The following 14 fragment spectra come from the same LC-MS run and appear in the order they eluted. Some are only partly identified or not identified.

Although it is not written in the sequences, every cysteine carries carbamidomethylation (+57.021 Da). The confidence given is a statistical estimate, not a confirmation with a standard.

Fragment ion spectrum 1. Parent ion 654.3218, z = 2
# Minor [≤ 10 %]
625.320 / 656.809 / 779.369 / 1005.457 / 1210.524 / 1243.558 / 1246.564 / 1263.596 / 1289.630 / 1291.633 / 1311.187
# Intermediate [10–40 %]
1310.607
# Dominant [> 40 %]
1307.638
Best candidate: TRTEYQPEQR
Confidence: low
Observed mass: 1306.629 Da
Explained peaks:
779.369	b6
1005.457	b8
1307.638	prec

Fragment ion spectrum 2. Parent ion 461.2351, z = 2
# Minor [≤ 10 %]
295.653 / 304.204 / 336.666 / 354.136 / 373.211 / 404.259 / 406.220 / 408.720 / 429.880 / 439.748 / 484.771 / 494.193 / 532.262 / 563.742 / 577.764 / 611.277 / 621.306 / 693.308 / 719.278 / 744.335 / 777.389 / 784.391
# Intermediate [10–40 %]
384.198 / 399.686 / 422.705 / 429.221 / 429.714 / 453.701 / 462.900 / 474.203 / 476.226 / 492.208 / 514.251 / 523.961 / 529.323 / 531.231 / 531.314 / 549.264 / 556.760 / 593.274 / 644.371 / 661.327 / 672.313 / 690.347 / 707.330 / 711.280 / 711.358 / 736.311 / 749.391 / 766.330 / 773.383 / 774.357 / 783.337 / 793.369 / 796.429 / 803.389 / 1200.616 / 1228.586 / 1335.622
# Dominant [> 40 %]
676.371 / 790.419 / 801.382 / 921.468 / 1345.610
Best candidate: MNFRPEK
Confidence: medium
Observed mass: 920.456 Da
Explained peaks:
373.211	y3
676.371	y5
790.419	y6
549.264	b4
773.383	y6-NH3

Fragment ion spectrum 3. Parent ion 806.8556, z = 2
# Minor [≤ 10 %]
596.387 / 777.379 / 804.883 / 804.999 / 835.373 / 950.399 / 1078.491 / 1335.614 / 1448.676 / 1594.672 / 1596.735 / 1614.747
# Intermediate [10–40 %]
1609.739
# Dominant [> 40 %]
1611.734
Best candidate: YCNCNSSMPRPVK
Confidence: low
Observed mass: 1611.697 Da
Explained peaks:
596.387	y5
Probably mixed in: YLAADKDGNVTCER (2+), giving b7 777.379, y7 835.373, y8 950.399, y9 1078.491, y13 1448.676

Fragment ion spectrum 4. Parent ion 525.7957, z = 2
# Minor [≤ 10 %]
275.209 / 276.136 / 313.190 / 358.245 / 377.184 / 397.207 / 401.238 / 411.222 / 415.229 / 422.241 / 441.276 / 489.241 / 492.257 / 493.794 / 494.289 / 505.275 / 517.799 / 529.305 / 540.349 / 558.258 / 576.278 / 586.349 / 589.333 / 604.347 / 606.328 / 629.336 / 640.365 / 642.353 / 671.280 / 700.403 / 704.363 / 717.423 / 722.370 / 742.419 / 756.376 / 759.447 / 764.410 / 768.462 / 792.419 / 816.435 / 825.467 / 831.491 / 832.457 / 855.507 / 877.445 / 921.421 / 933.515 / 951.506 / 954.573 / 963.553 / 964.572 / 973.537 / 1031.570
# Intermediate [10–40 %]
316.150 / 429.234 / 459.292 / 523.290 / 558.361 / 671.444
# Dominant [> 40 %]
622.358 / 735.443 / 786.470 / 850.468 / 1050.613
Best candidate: SLDLVTM[Oxidation]KK
Confidence: high
Modifications: oxidation on M7
Observed mass: 1049.577 Da
Explained peaks:
275.209	y2
422.241	y3
523.290	y4
622.358	y5
735.443	y6
850.468	y7
963.553	y8
316.150	b3
429.234	b4
358.245	y3-CH4SO
459.292	y4-CH4SO
505.275	y4-H2O
558.361	y5-CH4SO
604.347	y5-H2O
671.444	y6-CH4SO
786.470	y7-CH4SO
832.457	y7-H2O
411.222	b4-H2O
401.238	a4
493.794	prec-CH4SO^2+
276.136	M[Oxidation]K internal
377.184	TM[Oxidation]K internal

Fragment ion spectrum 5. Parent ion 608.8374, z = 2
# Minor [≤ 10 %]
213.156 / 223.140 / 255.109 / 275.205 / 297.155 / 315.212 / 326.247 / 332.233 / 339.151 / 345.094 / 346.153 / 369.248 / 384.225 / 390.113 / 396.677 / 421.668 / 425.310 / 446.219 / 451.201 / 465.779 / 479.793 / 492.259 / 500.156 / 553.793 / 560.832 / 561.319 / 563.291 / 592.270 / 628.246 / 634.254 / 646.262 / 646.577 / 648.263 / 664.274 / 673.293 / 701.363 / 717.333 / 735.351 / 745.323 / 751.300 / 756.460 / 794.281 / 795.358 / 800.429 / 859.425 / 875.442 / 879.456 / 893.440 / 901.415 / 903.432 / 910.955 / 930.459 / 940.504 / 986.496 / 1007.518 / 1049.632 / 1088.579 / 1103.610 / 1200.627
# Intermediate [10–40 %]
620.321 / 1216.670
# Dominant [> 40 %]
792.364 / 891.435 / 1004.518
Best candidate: IVLEADDVSKK
Confidence: low
Observed mass: 1215.660 Da
Explained peaks:
275.205	y2
891.435	y8
446.219	y8^2+
1004.518	y9
1103.610	y10
213.156	b2
326.247	b3
986.496	y9-H2O
1216.670	prec

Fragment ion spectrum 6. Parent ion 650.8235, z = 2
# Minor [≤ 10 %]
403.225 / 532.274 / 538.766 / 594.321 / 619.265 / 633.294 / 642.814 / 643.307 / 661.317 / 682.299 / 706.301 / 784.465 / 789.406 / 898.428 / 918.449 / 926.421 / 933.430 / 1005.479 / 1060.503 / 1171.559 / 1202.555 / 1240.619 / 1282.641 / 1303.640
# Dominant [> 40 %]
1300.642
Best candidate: [Gln->pyro-Glu]-QIASEKEEIDR
Confidence: fairly high
Modifications: cyclisation to pyroglutamate on the N-terminus
Species: Mus musculus
Observed mass: 1299.632 Da
Explained peaks:
403.225	y3
532.274	y4
661.317	y5
789.406	y6
918.449	y7
1005.479	y8
538.766	y9^2+
898.428	b8
643.307	y5-H2O
1300.642	prec

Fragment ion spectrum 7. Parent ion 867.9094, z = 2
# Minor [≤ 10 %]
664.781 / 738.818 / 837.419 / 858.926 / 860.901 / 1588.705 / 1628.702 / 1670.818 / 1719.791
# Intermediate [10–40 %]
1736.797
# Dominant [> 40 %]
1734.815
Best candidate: REEM[Oxidation]HLEDSANFIK
Confidence: low
Observed mass: 1733.804 Da
Explained peaks:
664.781	b11^2+
1588.705	b13
1734.815	prec

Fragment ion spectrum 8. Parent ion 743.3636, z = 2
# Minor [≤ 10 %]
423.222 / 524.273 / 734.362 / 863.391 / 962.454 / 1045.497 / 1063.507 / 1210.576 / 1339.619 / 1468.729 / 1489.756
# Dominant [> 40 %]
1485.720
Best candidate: YLEDRGEVTFEK
Confidence: fairly high
Modifications: none
Species: Mus musculus
Observed mass: 1484.713 Da
Explained peaks:
423.222	y3
524.273	y4
863.391	b7
962.454	b8
1063.507	b9
1210.576	b10
1339.619	b11
1045.497	b9-H2O
734.362	prec-H2O^2+
1485.720	prec

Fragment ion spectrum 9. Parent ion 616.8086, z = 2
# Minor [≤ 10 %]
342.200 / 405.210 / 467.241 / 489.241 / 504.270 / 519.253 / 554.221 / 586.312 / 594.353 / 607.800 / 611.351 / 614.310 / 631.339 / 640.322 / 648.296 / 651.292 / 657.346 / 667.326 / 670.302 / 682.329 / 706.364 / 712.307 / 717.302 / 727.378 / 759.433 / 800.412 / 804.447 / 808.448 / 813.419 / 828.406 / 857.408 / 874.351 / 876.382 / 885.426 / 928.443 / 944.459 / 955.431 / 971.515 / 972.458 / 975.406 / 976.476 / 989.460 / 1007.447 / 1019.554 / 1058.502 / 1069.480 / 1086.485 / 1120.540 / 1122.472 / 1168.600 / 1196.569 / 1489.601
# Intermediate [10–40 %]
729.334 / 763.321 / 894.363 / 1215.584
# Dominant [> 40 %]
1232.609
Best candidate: RFYFDVGSNK
Confidence: high
Modifications: none
Species: Mus musculus
Observed mass: 1231.603 Da
Explained peaks:
405.210	y4
467.241	b3
614.310	b4
729.334	b5
828.406	b6
885.426	b7
972.458	b8
1058.502	y9-H2O
712.307	b5-NH3
955.431	b8-NH3
1069.480	b9-NH3
586.312	a4
800.412	a6
944.459	a8
607.800	prec-H2O^2+
1232.609	prec

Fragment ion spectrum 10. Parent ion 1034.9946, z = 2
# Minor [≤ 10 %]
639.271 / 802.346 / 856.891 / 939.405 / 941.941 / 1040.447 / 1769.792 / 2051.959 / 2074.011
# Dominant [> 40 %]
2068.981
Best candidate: SVIGGCTQLLTHYYDDAR
Confidence: fairly high
Modifications: only the fixed ones
Species: Mus musculus
Observed mass: 2067.975 Da
Explained peaks:
639.271	y5
802.346	y6
939.405	y7
1040.447	y8
856.891	y14^2+
1769.792	y15
941.941	y16^2+
2068.981	prec

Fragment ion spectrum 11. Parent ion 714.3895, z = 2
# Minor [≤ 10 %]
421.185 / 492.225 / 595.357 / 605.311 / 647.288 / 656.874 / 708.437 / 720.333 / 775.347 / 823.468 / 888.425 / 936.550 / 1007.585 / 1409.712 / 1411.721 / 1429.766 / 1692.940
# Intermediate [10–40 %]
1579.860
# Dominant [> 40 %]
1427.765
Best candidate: DRLPLLDIACNK
Confidence: fairly high
Modifications: only the fixed ones
Species: Mus musculus
Observed mass: 1426.764 Da
Explained peaks:
421.185	y3
492.225	y4
605.311	y5
720.333	y6
656.874	y11^2+
595.357	b5
708.437	b6
823.468	b7
936.550	b8
1007.585	b9
1427.765	prec

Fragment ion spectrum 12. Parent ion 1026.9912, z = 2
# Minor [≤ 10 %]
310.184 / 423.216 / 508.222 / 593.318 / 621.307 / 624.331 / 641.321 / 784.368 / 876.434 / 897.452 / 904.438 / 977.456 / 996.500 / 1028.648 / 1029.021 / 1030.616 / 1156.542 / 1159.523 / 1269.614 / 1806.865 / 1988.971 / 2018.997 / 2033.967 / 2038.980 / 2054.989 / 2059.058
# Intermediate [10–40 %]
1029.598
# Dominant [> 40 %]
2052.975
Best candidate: VM[Oxidation]GFGLYLM[Oxidation]DGNVSNIYK
Confidence: fairly high
Modifications: oxidation on M2 and oxidation on M9
Species: Mus musculus
Observed mass: 2051.968 Da
Explained peaks:
624.331	y5
1269.614	y11
1806.865	y16
977.456	y17^2+
508.222	b5
621.307	b6
784.368	b7
897.452	b8
1159.523	b10
2052.975	prec

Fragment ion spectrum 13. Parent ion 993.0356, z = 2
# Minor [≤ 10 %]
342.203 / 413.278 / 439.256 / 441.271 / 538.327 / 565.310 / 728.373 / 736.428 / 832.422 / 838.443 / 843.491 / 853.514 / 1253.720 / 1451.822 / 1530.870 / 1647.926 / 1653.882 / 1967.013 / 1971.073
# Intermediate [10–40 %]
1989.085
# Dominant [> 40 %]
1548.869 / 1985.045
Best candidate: HSNLLYVNVIGLADDSVR
Confidence: low
Observed mass: 1984.057 Da
Explained peaks:
832.422	y8
565.310	b5
728.373	b6
1985.045	prec

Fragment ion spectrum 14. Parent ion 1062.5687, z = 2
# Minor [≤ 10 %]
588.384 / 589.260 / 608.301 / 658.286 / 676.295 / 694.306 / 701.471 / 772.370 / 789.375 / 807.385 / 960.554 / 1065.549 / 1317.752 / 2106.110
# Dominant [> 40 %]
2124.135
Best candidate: ELNSYSIPFLGSDISVVKR
Confidence: fairly high
Modifications: none
Species: Mus musculus
Observed mass: 2123.123 Da
Explained peaks:
588.384	y5
701.471	y6
960.554	y9
1317.752	y12
694.306	b6
807.385	b7
589.260	b5-H2O
676.295	b6-H2O
789.375	b7-H2O
2124.135	prec

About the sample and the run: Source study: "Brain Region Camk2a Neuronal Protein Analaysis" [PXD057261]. The biological source of the sample is Mus musculus. Camk2a+ excitatory neurons in mice were labelled in vivo with a cell-type-specific BONCAT tool (mutant PheRS expressed under Camk2a-Cre), brain regions were dissected, and labelled nascent proteins were enriched and analysed by LC-MS. These runs compare cortex from a BONCAT transgenic mouse with a wild-type background control to identify labelled neuronal proteins. Brain tissue sonicated in urea/SDS lysis buffer, lipid and nucleic acid removal, pre-clearing, enrichment of azide-labelled proteins on DBCO agarose beads, digestion, desalting; nanoElute C18 25 cm, 32 min gradient, timsTOF Pro DDA-PASEF. Experimental condition: extract: BONCAT-labelled protein enrichment (DBCO beads). Enzyme: trypsin. The spectra were recorded on timsTOF Pro.